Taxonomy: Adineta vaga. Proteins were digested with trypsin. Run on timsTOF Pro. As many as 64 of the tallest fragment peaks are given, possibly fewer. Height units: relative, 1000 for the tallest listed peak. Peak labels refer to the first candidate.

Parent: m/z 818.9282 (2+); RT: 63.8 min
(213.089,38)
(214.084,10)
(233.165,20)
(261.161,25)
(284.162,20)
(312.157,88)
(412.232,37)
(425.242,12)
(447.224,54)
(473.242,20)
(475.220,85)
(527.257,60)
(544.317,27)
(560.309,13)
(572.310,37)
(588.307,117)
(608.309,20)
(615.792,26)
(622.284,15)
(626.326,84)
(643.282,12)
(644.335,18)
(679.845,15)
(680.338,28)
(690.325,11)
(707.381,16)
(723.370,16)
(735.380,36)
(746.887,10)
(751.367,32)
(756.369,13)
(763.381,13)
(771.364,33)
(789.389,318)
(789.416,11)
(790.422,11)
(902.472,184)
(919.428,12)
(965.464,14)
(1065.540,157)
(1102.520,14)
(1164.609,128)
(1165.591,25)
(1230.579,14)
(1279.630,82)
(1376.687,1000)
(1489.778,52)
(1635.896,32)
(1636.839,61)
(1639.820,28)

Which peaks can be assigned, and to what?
{"213.089": "PD internal", "233.165": "a2", "261.161": "b2", "312.157": "PDV internal", "412.232": "y3", "425.242": "LPDV internal", "473.242": "b4", "475.220": "PDVY internal", "527.257": "y4", "544.317": "a5", "572.310": "b5", "588.307": "PDVYI internal", "608.309": "y5-18", "626.326": "y5", "679.845": "y11-18^2", "680.338": "y11-17^2", "707.381": "a6", "735.380": "b6", "751.367": "PDVYIY internal", "789.389": "y6", "902.472": "y7", "1065.540": "y8", "1164.609": "y9", "1279.630": "y10", "1376.687": "y11", "1489.778": "y12", "1636.839": "prec"}

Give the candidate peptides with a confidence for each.
  FLPDVYIYVDHQK 99%

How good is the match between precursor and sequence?
m/z calculated: 818.9221. Resulting error: +7.4 ppm.